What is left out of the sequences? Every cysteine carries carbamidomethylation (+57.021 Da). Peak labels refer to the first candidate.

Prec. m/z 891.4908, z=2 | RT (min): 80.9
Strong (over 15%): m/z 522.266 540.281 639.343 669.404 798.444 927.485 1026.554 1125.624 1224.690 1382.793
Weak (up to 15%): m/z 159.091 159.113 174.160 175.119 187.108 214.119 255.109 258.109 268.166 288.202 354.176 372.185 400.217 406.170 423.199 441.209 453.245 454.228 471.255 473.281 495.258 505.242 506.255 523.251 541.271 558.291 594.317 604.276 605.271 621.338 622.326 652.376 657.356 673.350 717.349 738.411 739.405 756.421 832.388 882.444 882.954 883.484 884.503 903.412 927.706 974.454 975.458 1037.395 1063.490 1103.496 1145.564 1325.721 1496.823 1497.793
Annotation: {"175.12": "y1 +R", "288.20": "y2 +L", "473.28": "y4 +GQ", "669.40": "y6 +PV", "798.44": "y7 +E", "927.49": "y8 +E", "1026.55": "y9 +V", "1125.62": "y10 +V", "1224.69": "y11 +V", "187.11": "b2 +VS", "400.22": "b4 +VN", "558.29": "b6 +GT", "657.36": "b7 +V", "756.42": "b8 +V", "652.38": "y6-NH3", "268.17": "b3-H2O", "540.28": "b6-H2O", "639.34": "b7-H2O", "738.41": "b8-H2O", "739.41": "b8-NH3", "159.11": "a2", "214.12": "internal-VN", "372.19": "internal-VNGT"}
Peptide call: VSVNGTVVVEEPVGQLR, probability 99%
Matched intensity: 60%
Cleavages seen: 11 of 16
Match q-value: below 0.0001
Residues the ladder does not order: V1-S2, V3-N4, G5-T6, P12-V13, G14-Q15

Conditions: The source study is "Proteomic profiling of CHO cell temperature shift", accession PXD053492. The sample was prepared from Cricetulus griseus. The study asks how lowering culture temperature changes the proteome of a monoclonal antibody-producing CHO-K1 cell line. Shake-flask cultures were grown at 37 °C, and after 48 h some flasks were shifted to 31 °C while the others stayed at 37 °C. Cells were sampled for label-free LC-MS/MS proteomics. Sample conditions: strain: CHO-K1 (monoclonal antibody producing); material: cells; medium: SFM-II; treatment: 37 °C (no shift). Enzyme used for proteolysis: trypsin. Instrument used: Orbitrap Eclipse. Fragmentation used: HCD.